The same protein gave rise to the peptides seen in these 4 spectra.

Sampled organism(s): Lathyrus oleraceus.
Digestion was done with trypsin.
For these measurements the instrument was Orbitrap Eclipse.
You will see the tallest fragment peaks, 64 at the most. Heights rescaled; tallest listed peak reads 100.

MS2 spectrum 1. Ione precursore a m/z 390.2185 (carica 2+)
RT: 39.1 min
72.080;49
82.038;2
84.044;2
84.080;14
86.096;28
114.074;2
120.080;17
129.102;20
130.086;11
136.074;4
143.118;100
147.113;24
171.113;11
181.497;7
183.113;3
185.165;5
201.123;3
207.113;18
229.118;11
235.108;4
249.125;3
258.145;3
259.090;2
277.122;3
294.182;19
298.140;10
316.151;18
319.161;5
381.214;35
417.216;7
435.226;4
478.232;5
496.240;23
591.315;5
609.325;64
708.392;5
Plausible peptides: {"AVLDSFK": "near certain"}
Interpreted peaks:
72.08: immonium V
84.08: immonium K-NH3
86.10: immonium L/I
120.08: immonium F
129.10: y1-H2O
130.09: y1-NH3
143.12: a2
147.11: y1
171.11: b2
201.12: int LD-CO
207.11: int SF-CO
229.12: int LD
235.11: int SF
294.18: y2
298.14: int LDS-H2O
316.15: int LDS
381.21: y3
478.23: y4-H2O
496.24: y4
591.32: y5-H2O
609.33: y5
708.39: y6

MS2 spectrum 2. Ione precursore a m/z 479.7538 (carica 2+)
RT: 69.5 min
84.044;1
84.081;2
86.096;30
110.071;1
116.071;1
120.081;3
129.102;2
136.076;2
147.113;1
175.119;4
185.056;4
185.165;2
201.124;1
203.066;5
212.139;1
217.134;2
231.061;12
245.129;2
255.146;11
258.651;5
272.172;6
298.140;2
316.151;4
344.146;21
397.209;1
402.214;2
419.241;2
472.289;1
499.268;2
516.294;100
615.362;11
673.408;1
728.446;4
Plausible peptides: {"DDLVPFPR": "near certain"}
Interpreted peaks:
86.10: immonium L/I
120.08: immonium F
175.12: y1
203.07: a2
217.13: int PF-CO
231.06: b2
245.13: int PF
255.15: y2-NH3
258.65: y4^2
272.17: y2
316.15: a3
344.15: b3
402.21: y3-NH3
419.24: y3
499.27: y4-NH3
516.29: y4
615.36: y5
728.45: y6

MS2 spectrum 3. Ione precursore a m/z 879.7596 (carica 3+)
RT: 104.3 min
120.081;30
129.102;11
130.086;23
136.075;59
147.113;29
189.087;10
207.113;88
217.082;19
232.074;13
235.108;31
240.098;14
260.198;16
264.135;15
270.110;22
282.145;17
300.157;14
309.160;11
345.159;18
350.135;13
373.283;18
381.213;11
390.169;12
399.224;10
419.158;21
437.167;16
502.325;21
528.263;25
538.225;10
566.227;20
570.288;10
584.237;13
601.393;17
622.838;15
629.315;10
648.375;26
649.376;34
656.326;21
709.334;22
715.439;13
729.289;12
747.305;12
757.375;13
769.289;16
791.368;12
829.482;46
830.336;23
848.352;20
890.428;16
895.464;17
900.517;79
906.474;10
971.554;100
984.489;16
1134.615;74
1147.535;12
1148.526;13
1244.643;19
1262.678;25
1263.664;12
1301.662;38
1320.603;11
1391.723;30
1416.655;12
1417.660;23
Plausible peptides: {"SFSDFYTPTTVEQYAANNVELIK": "near certain"}
Interpreted peaks:
120.08: immonium F
129.10: y1-H2O
130.09: y1-NH3
136.08: immonium Y
147.11: y1
207.11: a2
235.11: b2
260.20: y2
282.15: int TPT-H2O
300.16: int TPT
350.14: int FSD
373.28: y3
399.22: int PTTV
419.16: b4-H2O
437.17: b4
502.33: y4
566.23: b5-H2O
584.24: b5
601.39: y5
622.84: y11-H2O^2
656.33: int PTTVEQ
715.44: y6
729.29: b6-H2O
747.31: b6
829.48: y7
830.34: b7-H2O
848.35: b7
895.46: y16^2
900.52: y8
971.55: y9
1134.62: y10
1262.68: y11
1391.72: y12

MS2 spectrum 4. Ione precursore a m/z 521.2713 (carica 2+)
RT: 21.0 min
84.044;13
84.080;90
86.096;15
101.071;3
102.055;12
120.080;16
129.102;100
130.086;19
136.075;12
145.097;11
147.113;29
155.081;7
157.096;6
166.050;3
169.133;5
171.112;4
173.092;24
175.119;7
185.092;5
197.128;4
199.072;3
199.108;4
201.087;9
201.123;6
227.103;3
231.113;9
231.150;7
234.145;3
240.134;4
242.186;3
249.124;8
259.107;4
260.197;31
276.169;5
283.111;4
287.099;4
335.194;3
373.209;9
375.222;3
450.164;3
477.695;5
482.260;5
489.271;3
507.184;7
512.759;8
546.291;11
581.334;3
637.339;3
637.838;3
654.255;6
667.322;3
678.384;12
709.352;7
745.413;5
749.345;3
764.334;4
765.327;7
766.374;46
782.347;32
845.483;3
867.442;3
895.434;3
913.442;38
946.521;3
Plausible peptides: {"KFGYGNDLK": "near certain"}
Interpreted peaks:
84.08: immonium K-NH3
86.10: immonium L/I
120.08: immonium F
129.10: y1-H2O
130.09: y1-NH3
136.08: immonium Y
147.11: y1
242.19: y2-H2O
260.20: y2
276.17: b2
287.10: int GND
375.22: y3
450.16: int YGND
489.27: y4
512.76: precursor-NH3^2
546.29: y5
667.32: b6
709.35: y6
749.35: y7-NH3
764.33: b7-H2O
765.33: b7-NH3
766.37: y7
782.35: b7
867.44: a8
895.43: b8
913.44: y8

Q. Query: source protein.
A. Mitochondrial Rho GTPase (KIW84_061693, A0A9D4W4X0, Pisum sativum).

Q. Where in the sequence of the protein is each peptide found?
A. KFGYGNDLK (283-291), SFSDFYTPTTVEQYAANNVELIK (447-469), DDLVPFPR (543-550), AVLDSFK (551-557).

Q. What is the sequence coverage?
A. 47 of 640 residues covered (7%).